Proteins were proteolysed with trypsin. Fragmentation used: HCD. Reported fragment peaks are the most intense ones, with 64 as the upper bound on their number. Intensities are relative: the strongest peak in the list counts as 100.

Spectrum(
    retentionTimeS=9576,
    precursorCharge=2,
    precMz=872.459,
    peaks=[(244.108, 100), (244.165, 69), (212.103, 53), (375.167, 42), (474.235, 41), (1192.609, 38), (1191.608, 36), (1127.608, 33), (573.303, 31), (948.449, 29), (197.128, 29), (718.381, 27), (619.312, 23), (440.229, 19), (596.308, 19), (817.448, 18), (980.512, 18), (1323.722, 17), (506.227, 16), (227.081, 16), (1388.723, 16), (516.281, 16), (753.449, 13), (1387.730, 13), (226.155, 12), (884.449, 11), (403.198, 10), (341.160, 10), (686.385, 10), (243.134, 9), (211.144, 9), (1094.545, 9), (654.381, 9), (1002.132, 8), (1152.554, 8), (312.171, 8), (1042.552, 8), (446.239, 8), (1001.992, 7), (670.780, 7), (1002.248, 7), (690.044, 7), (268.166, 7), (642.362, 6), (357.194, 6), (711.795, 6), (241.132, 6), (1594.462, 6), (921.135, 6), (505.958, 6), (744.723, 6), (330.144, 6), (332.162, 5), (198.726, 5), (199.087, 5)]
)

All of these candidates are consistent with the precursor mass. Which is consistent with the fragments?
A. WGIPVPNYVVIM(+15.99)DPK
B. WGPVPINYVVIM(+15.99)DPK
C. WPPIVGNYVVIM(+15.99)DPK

Best fit: A
b and y ions that find a matching peak: 12 for A, 10 for B and 7 for C.

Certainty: very strong, 99%
Fragment annotation: 244.17 [y2+] | 506.23 [y4+] | 619.31 [y5+] | 718.38 [y6+] | 817.45 [y7+] | 980.51 [y8+] | 1094.55 [y9+] | 1191.61 [y10+] | 596.31 [y10++] | 1387.73 [y12+] | 244.11 [b2+] | 357.19 [b3+] | 226.16 [y2-H2O+] | 654.38 [y6-CH4SO+] | 753.45 [y7-CH4SO+] | 1127.61 [y10-CH4SO+] | 1323.72 [y12-CH4SO+] | 268.17 [internal GIP] | 375.17 [internal PNY] | 474.24 [internal VPNY] | 573.30 [internal PNYVV] | 686.39 [internal PNYVVI] | 1192.61 [y10+ iso1] | 1388.72 [y12+ iso1]